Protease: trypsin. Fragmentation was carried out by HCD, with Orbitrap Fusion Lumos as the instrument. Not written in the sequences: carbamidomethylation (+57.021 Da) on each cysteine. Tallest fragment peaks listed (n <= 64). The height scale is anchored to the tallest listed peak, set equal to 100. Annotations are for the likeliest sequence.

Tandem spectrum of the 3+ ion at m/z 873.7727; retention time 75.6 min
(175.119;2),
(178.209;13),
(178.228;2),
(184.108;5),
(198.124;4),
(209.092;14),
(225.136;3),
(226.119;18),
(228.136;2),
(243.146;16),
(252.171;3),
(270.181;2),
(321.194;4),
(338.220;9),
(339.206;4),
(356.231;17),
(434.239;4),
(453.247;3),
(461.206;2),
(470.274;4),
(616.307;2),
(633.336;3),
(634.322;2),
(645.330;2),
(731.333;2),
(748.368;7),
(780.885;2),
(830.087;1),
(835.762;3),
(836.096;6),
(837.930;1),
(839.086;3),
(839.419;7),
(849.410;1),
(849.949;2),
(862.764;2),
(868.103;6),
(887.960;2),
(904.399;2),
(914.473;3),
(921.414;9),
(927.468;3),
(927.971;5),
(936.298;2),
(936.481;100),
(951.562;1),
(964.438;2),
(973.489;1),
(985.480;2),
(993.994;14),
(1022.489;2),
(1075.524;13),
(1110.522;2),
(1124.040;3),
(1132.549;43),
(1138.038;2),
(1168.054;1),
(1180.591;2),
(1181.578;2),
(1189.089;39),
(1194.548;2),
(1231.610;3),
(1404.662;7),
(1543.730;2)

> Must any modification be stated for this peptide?
No reportable modification.

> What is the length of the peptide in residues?
22 amino acid residues.

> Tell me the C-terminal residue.
Arginine, R.

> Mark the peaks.
175.119 [y_1], 434.239 [y_4], 921.414 [y_8], 461.206 [y_8++], 1404.662 [y_12], 780.885 [y_13++], 887.960 [y_15++], 936.481 [y_16++], 993.994 [y_17++], 1075.524 [y_18++], 1132.549 [y_19++], 1189.089 [y_20++], 835.762 [y_21+++], 243.146 [b_2], 356.231 [b_3], 470.274 [b_4], 633.336 [b_5], 748.368 [b_6], 849.949 [b_14++], 904.399 [y_8-NH3], 1543.730 [y_13-NH3], 927.468 [y_16-H2O++], 927.971 [y_16-NH3++], 985.480 [y_17-NH3++], 1124.040 [y_19-NH3++], 1180.591 [y_20-NH3++], 225.136 [b_2-H2O], 226.119 [b_2-NH3], 338.220 [b_3-H2O], 339.206 [b_3-NH3], 453.247 [b_4-NH3], 616.307 [b_5-NH3], 731.333 [b_6-NH3], 868.103 [precursor-NH3+++], 228.136 [internal-LN], 836.096 [y_21+++ isotope]

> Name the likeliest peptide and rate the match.
NKLNYDPTIRPICLPCTEGTTR
Confidence in the match: 99%
Runners-up: none close